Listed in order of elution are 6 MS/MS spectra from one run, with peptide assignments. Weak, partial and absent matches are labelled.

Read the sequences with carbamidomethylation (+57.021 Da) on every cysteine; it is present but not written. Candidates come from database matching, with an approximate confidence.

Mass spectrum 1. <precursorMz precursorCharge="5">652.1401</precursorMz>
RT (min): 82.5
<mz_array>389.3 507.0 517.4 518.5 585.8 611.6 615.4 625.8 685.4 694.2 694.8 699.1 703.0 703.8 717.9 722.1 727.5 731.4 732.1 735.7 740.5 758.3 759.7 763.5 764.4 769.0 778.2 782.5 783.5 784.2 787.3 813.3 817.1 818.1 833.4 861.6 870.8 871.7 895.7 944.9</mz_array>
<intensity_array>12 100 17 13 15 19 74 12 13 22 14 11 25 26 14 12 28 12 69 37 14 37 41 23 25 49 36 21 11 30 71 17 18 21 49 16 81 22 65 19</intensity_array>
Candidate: DAFGTAHRAHSSMVGVDLPRVSGFLMKKEL
Conf.: highly likely
Other candidates: none close
Share of listed intensity explained: 26%
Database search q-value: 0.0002
Protein's organism: Schizosaccharomyces pombe
Residues whose order the peaks leave open: D1-H10, S11-M13, V14-G15, L18-M26, K28-L30
Explained peaks: {"389.3": "y3", "517.4": "y4", "685.4": "b13(2+)", "732.1": "y20(3+)", "759.7": "y13(2+)", "763.5": "b15(2+)", "813.3": "b16(2+)", "817.1": "y14(2+)", "870.8": "b17(2+) or b25(3+)", "944.9": "y17(2+)"}

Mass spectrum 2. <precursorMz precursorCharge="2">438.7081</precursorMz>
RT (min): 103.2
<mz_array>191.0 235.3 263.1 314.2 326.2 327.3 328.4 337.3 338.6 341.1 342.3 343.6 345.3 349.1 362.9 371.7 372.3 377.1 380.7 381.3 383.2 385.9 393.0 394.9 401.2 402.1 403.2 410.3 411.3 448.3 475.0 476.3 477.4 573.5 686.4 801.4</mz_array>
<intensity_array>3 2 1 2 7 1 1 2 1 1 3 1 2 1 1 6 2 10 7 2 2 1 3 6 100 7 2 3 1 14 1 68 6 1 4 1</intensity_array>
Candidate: DFNVPLDG
Conf.: almost certain
Other candidates: none close
Share of listed intensity explained: 78%
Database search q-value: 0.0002
Protein's organism: Schizosaccharomyces pombe
Residues whose order the peaks leave open: D1-N3, P5-L6
Explained peaks: {"191.0": "y2", "377.1": "b3", "383.2": "y4-18", "401.2": "y4", "402.1": "y4 iso1", "448.3": "a4", "476.3": "b4", "477.4": "b4 iso1", "686.4": "b6", "801.4": "b7"}

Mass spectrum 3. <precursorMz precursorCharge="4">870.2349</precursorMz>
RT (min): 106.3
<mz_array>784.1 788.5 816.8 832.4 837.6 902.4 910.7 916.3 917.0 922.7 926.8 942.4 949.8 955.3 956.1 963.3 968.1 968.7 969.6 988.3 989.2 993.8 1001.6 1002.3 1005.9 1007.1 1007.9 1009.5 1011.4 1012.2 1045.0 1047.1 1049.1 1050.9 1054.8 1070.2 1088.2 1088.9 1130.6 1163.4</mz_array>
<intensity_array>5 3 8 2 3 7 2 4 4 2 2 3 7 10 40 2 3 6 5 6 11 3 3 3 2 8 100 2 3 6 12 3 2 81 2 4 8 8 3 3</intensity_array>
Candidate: DTIEGVCVQTETVLRQALGERIRPVVVVNKV
Conf.: about even
Other candidates: none close
Explained peaks: {"816.8": "y15-17(2+)", "955.3": "y25(3+)", "1002.3": "b9", "1007.9": "b18(2+)", "1088.2": "y29(3+)"}

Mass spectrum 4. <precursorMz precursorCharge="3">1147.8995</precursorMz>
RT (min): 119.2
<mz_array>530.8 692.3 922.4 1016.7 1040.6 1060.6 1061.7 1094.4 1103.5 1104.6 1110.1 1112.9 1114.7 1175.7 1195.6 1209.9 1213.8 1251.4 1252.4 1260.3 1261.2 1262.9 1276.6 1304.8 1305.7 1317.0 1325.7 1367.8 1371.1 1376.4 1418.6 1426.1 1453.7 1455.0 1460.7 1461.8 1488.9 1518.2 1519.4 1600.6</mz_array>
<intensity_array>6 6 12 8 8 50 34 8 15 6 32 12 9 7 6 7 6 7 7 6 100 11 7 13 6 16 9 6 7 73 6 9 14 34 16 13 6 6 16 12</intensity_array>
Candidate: DKYEGVTEPEGEFELTEAIEDGPRPFKVFL
Conf.: highly likely
Other candidates: none close
Share of listed intensity explained: 25%
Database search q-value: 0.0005
Residues whose order the peaks leave open: D1-Y3, E4-V6, T7-E8, P9-E17, A18-I19, G22-L30
Explained peaks: {"530.8": "y9(2+)", "692.3": "b6", "922.4": "b8", "1060.6": "y9", "1061.7": "y9 iso1", "1175.7": "y10", "1304.8": "y11", "1305.7": "y11 iso1", "1453.7": "y26(2+) or a13", "1488.9": "y13", "1518.2": "y27(2+)"}

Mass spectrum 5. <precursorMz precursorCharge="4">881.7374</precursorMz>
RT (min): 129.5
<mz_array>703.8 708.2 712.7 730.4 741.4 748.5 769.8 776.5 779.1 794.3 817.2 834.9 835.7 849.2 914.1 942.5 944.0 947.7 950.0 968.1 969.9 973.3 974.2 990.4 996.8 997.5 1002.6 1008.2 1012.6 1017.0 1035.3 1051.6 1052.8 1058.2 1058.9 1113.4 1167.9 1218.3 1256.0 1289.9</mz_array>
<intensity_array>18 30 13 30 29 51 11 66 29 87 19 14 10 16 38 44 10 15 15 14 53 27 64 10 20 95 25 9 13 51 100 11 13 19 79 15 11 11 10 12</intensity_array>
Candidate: DSQRQATKDAGLIAGLNVLRIINEPTAAAIAYGL
Conf.: highly likely
Other candidates: none close
Share of listed intensity explained: 14%
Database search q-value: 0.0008
Residues whose order the peaks leave open: D1-A14, G15-L16, N17-I21, N23-E24, P25-L34
Explained peaks: {"741.4": "b21(3+)", "947.7": "y10", "950.0": "y18(2+)", "1035.3": "y20(2+)", "1167.9": "b22(2+)"}

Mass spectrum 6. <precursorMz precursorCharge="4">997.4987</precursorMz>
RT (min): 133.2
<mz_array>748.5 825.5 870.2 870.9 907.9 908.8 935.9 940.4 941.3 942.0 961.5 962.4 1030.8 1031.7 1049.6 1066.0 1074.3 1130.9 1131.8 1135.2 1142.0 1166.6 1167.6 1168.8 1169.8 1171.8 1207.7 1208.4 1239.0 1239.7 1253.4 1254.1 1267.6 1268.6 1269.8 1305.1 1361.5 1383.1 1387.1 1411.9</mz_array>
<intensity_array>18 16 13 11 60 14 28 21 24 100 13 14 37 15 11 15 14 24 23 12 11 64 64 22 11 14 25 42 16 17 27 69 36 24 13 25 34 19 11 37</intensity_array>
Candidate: DDTKGIPEFWLTAMKNVLSLSEMITPEDEGALSHLV
Conf.: highly likely
Other candidates: none close
Share of listed intensity explained: 32%
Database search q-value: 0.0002
Protein's organism: Schizosaccharomyces pombe
Residues whose order the peaks leave open: D1-L18, S21-E22, M23-I24, P26-E27, E29-V36
Explained peaks: {"825.5": "y8", "907.9": "b24(3+)", "940.4": "y9", "1030.8": "b18(2+)", "1074.3": "b19(2+)", "1130.9": "b20(2+)", "1166.6": "y11", "1239.0": "b22(2+)", "1253.4": "y34(3+) or b34(3+)", "1267.6": "y12", "1268.6": "y12 iso1"}

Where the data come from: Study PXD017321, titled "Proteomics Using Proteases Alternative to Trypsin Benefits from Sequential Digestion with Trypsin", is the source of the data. This one is from Schizosaccharomyces pombe OY26. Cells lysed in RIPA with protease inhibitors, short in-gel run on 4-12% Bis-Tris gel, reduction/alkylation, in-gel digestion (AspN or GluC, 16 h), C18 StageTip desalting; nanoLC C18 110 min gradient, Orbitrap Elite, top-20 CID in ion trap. The sample: strain: oy26; material: whole cell lysate; extract: in-gel digest with AspN. The protease here was Asp-N. The peptide ions were fragmented by CID; the mass spectrometer was LTQ Orbitrap Elite. Fragments were measured at unit resolution, so match them within 0.5 m/z.